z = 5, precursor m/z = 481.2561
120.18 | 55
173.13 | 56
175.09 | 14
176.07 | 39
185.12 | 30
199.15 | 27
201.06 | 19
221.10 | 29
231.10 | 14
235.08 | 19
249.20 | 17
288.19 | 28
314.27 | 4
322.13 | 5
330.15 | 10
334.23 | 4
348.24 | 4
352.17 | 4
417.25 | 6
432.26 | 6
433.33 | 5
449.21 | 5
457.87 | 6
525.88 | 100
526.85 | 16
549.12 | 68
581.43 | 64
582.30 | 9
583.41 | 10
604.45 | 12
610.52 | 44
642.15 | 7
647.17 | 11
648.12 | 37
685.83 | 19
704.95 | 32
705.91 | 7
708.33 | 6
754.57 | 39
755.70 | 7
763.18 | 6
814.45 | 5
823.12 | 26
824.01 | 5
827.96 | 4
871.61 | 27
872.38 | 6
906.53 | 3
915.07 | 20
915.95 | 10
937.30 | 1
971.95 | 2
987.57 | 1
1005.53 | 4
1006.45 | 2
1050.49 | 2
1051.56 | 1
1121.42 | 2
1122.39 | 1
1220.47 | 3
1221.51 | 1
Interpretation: FTVLISPHVN(deam)KDARDQYEIR (80%); FTVLISPHVNKDARDQ(deam)YEIR (5%); anything else (15%)
Observed mass: 2401.244 Da
Identified fragments for the first candidate: imm(F) = 120.18, y1 = 175.09, a2 = 221.10, b2-H2O or b4(2+) = 231.10, b2 = 249.20, y2 = 288.19, b3-H2O = 330.15, b3 = 348.24, y3 = 417.25, y8(2+) = 525.88, y13(3+) = 549.12, y14(3+) = 581.43, y9(2+) = 583.41, y15-H2O(3+) = 604.45, y15(3+) or b11-H2O(2+) = 610.52, y10(2+) = 647.17, y16(3+) = 648.12, y17(3+) = 685.83, y11(2+) = 704.95, y5 = 708.33, y12(2+) = 754.57, y13(2+) = 823.12, y14(2+) = 871.61, y15(2+) = 915.07, y16(2+) = 971.95, y8 = 1050.49, y8 isotope = 1051.56

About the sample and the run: The proteins had been digested by trypsin. MS2 spectra: HCD, acquired on Orbitrap Fusion. Fragment tolerance: 0.5 m/z.